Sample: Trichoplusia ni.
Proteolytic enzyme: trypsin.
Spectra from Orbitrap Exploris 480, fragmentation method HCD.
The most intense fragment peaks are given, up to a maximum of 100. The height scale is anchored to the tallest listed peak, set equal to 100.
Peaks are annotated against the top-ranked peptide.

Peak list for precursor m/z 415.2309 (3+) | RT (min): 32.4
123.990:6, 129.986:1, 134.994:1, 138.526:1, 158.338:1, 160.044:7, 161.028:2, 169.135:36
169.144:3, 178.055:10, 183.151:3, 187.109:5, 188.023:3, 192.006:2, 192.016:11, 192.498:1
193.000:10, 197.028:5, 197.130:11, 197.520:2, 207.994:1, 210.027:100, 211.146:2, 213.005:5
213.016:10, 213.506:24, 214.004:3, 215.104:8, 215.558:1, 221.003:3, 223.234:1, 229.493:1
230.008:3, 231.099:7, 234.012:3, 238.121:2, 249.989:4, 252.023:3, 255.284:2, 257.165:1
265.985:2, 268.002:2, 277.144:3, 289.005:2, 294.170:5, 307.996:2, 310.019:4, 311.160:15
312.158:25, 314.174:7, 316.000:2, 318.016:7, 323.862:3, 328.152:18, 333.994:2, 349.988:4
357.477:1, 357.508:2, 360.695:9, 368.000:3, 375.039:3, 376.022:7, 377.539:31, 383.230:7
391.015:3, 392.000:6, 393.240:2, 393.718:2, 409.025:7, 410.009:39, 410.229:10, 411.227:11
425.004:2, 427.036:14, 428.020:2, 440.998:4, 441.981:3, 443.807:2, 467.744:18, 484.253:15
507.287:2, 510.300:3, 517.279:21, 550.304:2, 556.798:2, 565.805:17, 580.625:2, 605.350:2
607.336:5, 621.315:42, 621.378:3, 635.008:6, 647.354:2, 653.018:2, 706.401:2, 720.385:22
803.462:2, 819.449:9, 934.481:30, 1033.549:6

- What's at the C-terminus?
  Aspartate, D.

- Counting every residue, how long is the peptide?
  Residue count: 11.

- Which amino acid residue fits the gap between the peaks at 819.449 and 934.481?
  Observed 115.032, residue mass 115.027, matched to aspartate (D).

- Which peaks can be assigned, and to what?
  183.151 is a2; 211.146 is b2; 231.099 is y2; 311.160 is y5^2; 312.158 is int PVD; 314.174 is int VDV; 328.152 is y3; 360.695 is y6^2; 377.539 is y10^3; 393.240 is int VHR; 410.229 is y7^2; 411.227 is int PVDV; 467.744 is y8^2; 484.253 is y4; 517.279 is y9^2; 556.798 is y10-H2O^2; 565.805 is y10^2; 621.315 is y5; 647.354 is int PVDVVH; 720.385 is y6; 819.449 is y7; 934.481 is y8; 1033.549 is y9

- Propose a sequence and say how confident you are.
  LPVDVVHRPPD
Match probability: 99%
Could also be: none close